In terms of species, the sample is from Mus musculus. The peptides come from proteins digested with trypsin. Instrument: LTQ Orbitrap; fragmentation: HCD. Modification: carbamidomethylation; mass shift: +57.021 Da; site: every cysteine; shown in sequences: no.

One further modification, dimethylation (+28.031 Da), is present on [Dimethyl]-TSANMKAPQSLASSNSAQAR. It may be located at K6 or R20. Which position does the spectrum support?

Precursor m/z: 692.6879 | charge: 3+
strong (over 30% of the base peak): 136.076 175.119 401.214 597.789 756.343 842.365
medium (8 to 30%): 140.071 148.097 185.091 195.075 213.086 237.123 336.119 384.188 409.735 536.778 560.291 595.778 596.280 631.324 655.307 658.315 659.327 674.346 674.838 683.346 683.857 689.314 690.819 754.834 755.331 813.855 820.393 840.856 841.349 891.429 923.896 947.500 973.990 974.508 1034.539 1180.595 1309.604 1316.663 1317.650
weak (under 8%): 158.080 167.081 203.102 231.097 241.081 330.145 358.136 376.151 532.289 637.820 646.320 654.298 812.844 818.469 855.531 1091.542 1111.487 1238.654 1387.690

K6, not R20, is consistent with y1 at 175.119, y9 at 891.429 and y13 at 1316.663. Answer: K6 ([Dimethyl]-TSANMK[Dimethyl]APQSLASSNSAQAR).

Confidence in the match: 90%
Peak assignments: 175.119 y1 | 384.188 b4-H2O | 532.289 y5 | 536.778 b10 2+ | 646.320 y6 | 820.393 y8 | 891.429 y9 | 973.990 y19 2+ | 1091.542 y11 | 1238.654 b12-H2O | 1316.663 y13 | 1387.690 y14